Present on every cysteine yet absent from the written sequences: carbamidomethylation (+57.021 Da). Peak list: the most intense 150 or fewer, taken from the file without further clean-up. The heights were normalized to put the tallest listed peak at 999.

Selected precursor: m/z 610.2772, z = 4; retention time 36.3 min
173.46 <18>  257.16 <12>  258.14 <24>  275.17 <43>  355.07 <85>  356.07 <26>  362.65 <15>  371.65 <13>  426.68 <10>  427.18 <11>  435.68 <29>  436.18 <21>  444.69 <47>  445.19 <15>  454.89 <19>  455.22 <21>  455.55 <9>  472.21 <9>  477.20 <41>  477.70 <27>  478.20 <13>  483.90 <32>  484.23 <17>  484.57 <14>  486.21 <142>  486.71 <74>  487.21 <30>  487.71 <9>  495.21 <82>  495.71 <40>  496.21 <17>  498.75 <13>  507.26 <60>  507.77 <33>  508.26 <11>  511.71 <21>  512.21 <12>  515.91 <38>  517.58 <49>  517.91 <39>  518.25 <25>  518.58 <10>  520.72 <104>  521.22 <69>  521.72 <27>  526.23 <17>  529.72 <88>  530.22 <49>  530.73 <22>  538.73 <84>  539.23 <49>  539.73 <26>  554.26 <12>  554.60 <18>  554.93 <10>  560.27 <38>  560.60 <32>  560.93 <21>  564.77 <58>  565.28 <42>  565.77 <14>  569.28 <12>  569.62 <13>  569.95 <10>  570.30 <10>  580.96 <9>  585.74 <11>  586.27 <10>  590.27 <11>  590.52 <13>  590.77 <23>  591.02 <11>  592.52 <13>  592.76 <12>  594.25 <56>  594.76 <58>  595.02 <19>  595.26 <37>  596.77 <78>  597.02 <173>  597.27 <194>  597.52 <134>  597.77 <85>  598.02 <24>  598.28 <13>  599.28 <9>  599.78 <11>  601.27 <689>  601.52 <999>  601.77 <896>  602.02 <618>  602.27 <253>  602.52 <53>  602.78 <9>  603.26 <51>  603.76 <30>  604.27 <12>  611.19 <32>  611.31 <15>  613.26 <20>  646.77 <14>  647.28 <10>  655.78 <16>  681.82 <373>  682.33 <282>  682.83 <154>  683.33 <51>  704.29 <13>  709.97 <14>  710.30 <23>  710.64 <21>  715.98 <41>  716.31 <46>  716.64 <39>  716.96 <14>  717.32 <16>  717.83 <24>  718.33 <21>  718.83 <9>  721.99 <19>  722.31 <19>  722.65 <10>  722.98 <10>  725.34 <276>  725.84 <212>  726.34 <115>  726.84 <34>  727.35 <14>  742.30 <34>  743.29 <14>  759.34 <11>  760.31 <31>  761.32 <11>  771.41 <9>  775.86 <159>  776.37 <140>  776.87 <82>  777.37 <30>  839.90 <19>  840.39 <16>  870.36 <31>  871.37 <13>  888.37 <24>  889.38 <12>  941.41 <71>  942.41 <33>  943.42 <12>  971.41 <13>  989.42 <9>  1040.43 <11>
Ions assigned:
y2+	275.17
y6+	771.41
y8++	507.26
y9++	564.77
y11++	681.82
y11+++	454.89
y12++	725.34
y12+++	483.90
y13++	775.86
y13+++	517.58
y14++	839.90
y14+++	560.27
b6+	760.31
b7+	888.37
b7++	444.69
b8+	989.42
b8++	495.21
b9++	538.73
b11++	655.78
b18+++	721.99
y2-H2O+	257.16
y2-NH3+	258.14
y8-NH3++	498.75
y10-NH3++	599.78
b4-H2O+	526.23
b5-H2O+	613.26
b6-H2O+	742.30
b6-H2O++	371.65
b7-H2O+	870.36
b7-H2O++	435.68
b8-H2O+	971.41
b8-H2O++	486.21
b9-H2O++	529.72
b10-H2O++	603.26
b11-H2O++	646.77
b12-H2O++	704.29
b7-H2O++ iso1	436.18
b7++ iso1	445.19
y11+++ iso1	455.22
y11+++ iso2	455.55
y12+++ iso1	484.23
y12+++ iso2	484.57
b8-H2O++ iso1	486.71
b8-H2O++ iso2	487.21
b8-H2O++ iso3	487.71
b8++ iso1	495.71
b8++ iso2	496.21
y8++ iso1	507.77
y13+++ iso1	517.91
y13+++ iso2	518.25
y13+++ iso3	518.58
b9-H2O++ iso1	530.22
b9-H2O++ iso2	530.73
b9++ iso1	539.23
b9++ iso2	539.73
y14+++ iso1	560.60
y14+++ iso2	560.93
y9++ iso1	565.28
b10-H2O++ iso1	603.76
b11-H2O++ iso1	647.28
y11++ iso1	682.33
y11++ iso2	682.83
y11++ iso3	683.33
y12++ iso1	725.84
y12++ iso2	726.34
y12++ iso3	726.84
b6+ iso1	761.32
y13++ iso1	776.37
y13++ iso2	776.87
y13++ iso3	777.37
b7-H2O+ iso1	871.37
b7+ iso1	889.38
Candidate sequences:
* EERESEQTSFSDQNPRQDQK (confidence 90%)
Theoretical neutral mass: 2437.0742 Da
Intensity explained: 40%
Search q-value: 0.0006
From protein: Rho guanine nucleotide exchange factor 33 (Arhgef33, Q8BW86)
Residues: 801-820
Observed mass: 2437.080 Da

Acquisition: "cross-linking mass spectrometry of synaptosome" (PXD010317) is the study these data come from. Sample organism: Mus musculus. Sample details: run type: fraction series; strain: C57BL/6; material: cerebellum; extract: synaptosome fraction; treatment: DSSO cross-linking; fraction: SCX fraction 18. The sample was digested using trypsin. Data were collected with CID fragmentation on LTQ Orbitrap Elite.